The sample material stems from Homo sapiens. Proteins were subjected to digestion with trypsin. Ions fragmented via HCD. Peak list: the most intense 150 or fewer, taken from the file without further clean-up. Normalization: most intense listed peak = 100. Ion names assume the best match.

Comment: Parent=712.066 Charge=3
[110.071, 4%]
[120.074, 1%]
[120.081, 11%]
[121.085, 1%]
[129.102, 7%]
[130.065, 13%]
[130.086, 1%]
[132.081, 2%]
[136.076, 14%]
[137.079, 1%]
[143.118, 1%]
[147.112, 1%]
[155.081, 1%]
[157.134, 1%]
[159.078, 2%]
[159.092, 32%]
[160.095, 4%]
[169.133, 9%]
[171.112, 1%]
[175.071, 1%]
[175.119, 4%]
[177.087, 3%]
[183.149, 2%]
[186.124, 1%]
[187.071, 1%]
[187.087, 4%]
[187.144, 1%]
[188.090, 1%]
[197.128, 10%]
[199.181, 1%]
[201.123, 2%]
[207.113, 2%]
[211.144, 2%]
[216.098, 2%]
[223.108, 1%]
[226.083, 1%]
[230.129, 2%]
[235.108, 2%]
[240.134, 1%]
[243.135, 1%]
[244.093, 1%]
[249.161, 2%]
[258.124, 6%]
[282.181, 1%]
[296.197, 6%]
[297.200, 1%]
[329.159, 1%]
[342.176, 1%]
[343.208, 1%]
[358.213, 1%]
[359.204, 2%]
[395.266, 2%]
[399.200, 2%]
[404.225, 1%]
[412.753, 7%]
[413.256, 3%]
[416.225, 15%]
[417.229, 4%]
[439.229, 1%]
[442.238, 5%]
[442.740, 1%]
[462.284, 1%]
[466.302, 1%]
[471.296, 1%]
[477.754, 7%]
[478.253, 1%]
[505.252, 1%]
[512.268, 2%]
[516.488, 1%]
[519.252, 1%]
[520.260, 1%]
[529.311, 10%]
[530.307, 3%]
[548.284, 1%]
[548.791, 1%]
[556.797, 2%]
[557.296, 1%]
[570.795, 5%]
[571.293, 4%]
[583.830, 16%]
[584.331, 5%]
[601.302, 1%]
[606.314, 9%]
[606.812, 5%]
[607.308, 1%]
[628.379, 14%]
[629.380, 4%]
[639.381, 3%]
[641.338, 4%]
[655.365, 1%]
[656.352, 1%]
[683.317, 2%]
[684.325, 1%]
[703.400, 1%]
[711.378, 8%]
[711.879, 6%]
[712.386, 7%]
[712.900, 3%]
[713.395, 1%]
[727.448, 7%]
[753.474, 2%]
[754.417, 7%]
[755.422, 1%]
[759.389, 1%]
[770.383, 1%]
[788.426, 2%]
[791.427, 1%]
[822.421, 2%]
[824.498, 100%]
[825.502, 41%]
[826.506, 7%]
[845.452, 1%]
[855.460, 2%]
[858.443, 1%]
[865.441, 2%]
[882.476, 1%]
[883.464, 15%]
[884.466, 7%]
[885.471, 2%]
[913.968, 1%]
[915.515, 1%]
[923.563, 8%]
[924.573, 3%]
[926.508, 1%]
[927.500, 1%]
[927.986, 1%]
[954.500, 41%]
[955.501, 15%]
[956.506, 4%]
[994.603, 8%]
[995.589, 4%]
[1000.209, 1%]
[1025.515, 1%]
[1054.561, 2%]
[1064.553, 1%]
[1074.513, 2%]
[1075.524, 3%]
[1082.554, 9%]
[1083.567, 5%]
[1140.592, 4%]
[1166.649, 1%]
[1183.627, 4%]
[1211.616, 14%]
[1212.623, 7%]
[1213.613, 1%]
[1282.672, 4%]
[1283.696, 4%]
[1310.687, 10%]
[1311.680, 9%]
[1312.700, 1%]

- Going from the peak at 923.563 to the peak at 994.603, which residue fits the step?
  The step is 71.040; alanine (A) has residue mass 71.037 and matches it.

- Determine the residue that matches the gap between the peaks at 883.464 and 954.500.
  They sit 71.036 apart, and that matches alanine (A) (residue mass 71.037).

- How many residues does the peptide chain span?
  Peptide length = 19 residues.

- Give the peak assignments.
  175.12,y1
359.20,y3
416.23,y4
529.31,y5
628.38,y6
727.45,y7
824.50,y8
412.75,y8++
923.56,y9
462.28,y9++
994.60,y10
641.34,b5
883.46,b7
442.24,b7++
954.50,b8
477.75,b8++
1140.59,b9
570.80,b9++
1211.62,b10
606.31,b10++
1310.69,b11
342.18,y3-NH3
399.20,y4-NH3
1183.63,a10
143.12,AV-CO internal
155.08,GP internal
169.13,VP-CO internal
171.11,AV internal
197.13,VP internal
230.13,AW-CO internal
243.14,LE internal
258.12,AW internal
296.20,VPV internal
329.16,AWA internal
395.27,VPVV internal
466.30,PVVLG internal
159.09,Imm-W
160.10,Imm-W M+1
297.20,VPV internal M+1
413.26,y8++ M+1
417.23,y4 M+1
442.74,b7++ M+1
478.25,b8++ M+1
571.29,b9++ M+1
606.81,b10++ M+1
607.31,b10++ M+2
629.38,y6 M+1
825.50,y8 M+1
826.51,y8 M+2
884.47,b7 M+1
885.47,b7 M+2
924.57,y9 M+1
955.50,b8 M+1
956.51,b8 M+2
1212.62,b10 M+1
1311.68,b11 M+1

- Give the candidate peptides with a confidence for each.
  1. LWRNALEAWAVPVVLGPSR (prob. 99%)

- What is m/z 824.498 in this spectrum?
  It is y8 at m/z 824.498: the last 8 residues (PVVLGPSR), charge 1+.

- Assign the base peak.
  m/z 824.498 is labelled y8, which refers to the last 8 residues (PVVLGPSR), charge 1+.